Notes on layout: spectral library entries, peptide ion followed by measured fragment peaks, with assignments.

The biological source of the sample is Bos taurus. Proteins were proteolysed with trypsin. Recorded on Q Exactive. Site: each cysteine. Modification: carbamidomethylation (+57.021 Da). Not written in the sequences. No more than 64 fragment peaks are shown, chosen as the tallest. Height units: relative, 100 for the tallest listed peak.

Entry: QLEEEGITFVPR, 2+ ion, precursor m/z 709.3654
<pre>
102.055 : 23 <imm. E>
173.128 : 58
175.118 : 47 <y1>
196.144 : 37
197.128 : 43 <VP internal>
198.985 : 51
198.997 : 45
201.122 : 40
214.154 : 68 <a2>
224.139 : 34 <b2-H2O>
272.171 : 47 <y2>
393.938 : 59
619.356 : 74 <y5>
789.460 : 100 <y7>
918.503 : 61 <y8>
1047.540 : 58 <y9>
1103.528 : 50
1176.581 : 57 <y10>
</pre>
Match confidence: 0.99